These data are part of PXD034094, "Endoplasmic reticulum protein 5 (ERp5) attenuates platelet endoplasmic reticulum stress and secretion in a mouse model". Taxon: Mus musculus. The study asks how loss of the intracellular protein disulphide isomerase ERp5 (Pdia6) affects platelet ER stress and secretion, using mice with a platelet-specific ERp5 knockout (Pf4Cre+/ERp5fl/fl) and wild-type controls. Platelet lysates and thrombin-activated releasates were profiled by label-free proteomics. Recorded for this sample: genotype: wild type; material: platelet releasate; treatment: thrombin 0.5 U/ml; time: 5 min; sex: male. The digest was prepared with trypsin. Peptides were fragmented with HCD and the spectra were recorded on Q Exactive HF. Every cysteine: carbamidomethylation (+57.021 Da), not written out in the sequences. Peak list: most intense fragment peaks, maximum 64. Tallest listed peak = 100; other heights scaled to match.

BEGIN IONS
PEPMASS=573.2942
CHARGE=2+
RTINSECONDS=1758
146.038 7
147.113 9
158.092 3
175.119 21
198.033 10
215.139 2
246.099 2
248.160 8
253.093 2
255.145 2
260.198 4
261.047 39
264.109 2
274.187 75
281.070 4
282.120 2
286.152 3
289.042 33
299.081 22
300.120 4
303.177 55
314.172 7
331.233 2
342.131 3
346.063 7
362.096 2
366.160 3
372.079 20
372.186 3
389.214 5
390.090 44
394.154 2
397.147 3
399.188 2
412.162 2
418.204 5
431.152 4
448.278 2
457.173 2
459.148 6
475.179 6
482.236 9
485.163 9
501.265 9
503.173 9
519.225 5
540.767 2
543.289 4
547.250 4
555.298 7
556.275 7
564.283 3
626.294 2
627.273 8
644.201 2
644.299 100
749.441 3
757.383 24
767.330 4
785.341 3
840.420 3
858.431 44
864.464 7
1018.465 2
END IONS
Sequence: GSHDSTISLTK (90%)
Modifications: none | Precursor error: +1.2 ppm | Intensity explained: 8% | Bonds covered: 7 of 10 | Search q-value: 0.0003 | Source protein: Apolipoprotein B-100 (Apob, E9Q414) | Location: 3403-3413 | Protein's organism: Mus musculus | Residues the ladder does not order: G1-S2, S5-I7
Fragment matches:
147.113 y1
248.160 y2
264.109 b3-H2O
282.120 b3
397.147 b4
448.278 y4
501.265 y9(2+)
564.283 precursor-H2O(2+)
749.441 y7
767.330 b8-H2O
785.341 b8
864.464 y8